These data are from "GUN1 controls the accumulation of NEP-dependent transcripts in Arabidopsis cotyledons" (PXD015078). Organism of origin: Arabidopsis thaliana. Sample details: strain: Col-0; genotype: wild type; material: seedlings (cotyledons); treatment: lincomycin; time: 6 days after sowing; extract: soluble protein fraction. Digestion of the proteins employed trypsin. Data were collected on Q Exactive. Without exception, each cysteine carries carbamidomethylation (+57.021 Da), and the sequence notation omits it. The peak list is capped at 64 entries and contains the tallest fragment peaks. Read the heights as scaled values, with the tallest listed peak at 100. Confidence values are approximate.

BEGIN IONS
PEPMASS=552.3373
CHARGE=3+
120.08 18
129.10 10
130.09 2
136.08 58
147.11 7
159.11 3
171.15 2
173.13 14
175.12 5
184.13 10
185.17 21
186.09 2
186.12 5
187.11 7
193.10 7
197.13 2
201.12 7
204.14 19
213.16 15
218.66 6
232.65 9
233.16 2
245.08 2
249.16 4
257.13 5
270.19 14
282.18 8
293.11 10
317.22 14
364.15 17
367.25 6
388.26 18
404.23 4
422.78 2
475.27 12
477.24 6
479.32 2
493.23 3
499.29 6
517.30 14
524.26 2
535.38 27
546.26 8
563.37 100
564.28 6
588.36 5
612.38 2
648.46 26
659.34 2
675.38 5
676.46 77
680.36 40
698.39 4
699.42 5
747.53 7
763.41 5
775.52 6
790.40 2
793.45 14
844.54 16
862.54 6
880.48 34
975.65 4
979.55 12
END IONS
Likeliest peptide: RLPPVIVSLYEALGK (99%)
Molecular formula: C78H131N19O20
Calculated mass: 1653.9818 Da
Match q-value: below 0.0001
Residues the ladder does not order: R1-L2
Peaks accounted for:
129.10  y1-H2O
130.09  y1-NH3
136.08  immonium Y
147.11  y1
159.11  y3^2+
173.13  internal SL-CO
175.12  b3-H2O^2+
184.13  b3^2+
185.17  internal VI-CO
186.12  y2-H2O
187.11  y2-NH3
201.12  internal SL
204.14  y2
213.16  internal VI
232.65  b4^2+
270.19  b2
293.11  internal YE
317.22  y3
364.15  internal YEA
367.25  b3
388.26  y4
422.78  b8-H2O^2+
477.24  internal LYEA
479.32  b9-H2O^2+
493.23  internal SLYE
499.29  y5-H2O
517.30  y5
535.38  a5
563.37  b5
648.46  a6
676.46  b6
680.36  y6
747.53  a7
775.52  b7
793.45  y7
844.54  b8-H2O
880.48  y8
975.65  b9
979.55  y9